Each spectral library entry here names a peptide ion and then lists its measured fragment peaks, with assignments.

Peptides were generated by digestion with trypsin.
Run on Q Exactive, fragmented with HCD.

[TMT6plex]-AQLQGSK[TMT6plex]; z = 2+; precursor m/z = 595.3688
101.071 43 imm Q
110.072 106
114.958 31
115.068 31
156.123 29
173.150 103
186.153 97
188.160 45
229.167 48
230.170 999 cleaved tag
248.181 87
273.213 182 a1
301.208 414 b1
318.236 31
376.276 206 y1
401.271 96 a2
429.266 457 b2
463.309 97 y2
514.356 109 a3
520.330 340 y3
542.351 205 b3
582.321 30
582.822 40
586.363 42 p-H2O^2
586.857 132 p-NH3^2
631.361 72 y4-NH3
642.415 44 a4
648.389 250 y4
670.409 195 b4
727.433 50 b5
761.473 185 y5
832.476 74
872.505 28 y6-NH3
889.533 132 y6
960.569 135
1017.593 88
1031.606 170
1033.611 182
1034.616 650
1035.615 685
Estimated confidence: almost certain

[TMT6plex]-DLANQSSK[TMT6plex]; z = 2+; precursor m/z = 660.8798
110.071 84
173.149 52
175.119 58
175.156 54
186.153 77
188.160 46
230.170 999 cleaved tag
248.180 437
273.211 95
301.207 56
313.243 55
345.197 330 b1
376.275 332 y1
430.286 65 a2
448.274 28
458.281 137 b2
463.307 60 y2
477.323 203
520.328 29
529.318 124 b3
532.835 50
547.337 52
548.359 92
550.340 58 y3
568.352 58
582.351 47
628.436 78
643.362 88 b4
652.369 97 p-NH3^2
678.398 33 y4
771.418 69 b5
793.443 31
863.474 29 y6
976.557 64 y7
1162.724 30
1163.720 62
1164.616 51
1165.622 160
1165.734 51
1166.632 276
Estimated confidence: almost certain

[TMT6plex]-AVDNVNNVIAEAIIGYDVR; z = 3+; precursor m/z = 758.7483
101.071 134
102.055 154 imm E
110.071 382
120.081 505
136.076 316 imm Y
159.091 99
175.119 373 y1
185.128 105
201.087 143
229.093 113
230.170 999 cleaved tag
248.180 400
274.187 775 y2
376.275 661
388.135 121
418.249 117
433.297 156
470.240 173
478.753 336
489.359 117
515.302 138 b3
528.288 334
531.334 165
534.344 185
594.347 124
609.299 199 y5
629.344 353 b4
644.421 201
647.428 162
722.384 177 y6
728.414 295 b5
835.466 108 y7
842.457 141 b6
857.493 126
870.594 100
871.508 169
906.505 117 y8
956.500 229 b7
1106.583 181 y10
1219.665 116 y11
Estimated confidence: almost certain

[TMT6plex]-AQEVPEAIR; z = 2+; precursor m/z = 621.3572
110.072 227
112.087 109 imm R-NH3
116.071 107
136.076 419
157.134 75
158.093 175 y1-NH3
173.150 94
175.119 999 y1
227.103 199 internal-PE
230.170 745 cleaved tag
271.177 86 y2-NH3
273.213 153 a1
298.140 205 internal-PEA
301.208 216 b1
343.255 77
359.241 304 y3
376.276 79
429.267 148 b2
445.262 98
480.257 75
530.315 129 a3
558.310 463 b3
568.310 104 y5-NH3
585.337 152 y5
629.383 79 a4
657.378 510 b4
684.406 169 y6
761.372 98
832.409 143
883.474 205 b6
941.506 132 y8
954.511 183 b7
1012.546 101
1083.491 100
1083.583 106
1084.489 103
1085.500 108
1085.590 77
1086.597 429
1087.595 471
Estimated confidence: almost certain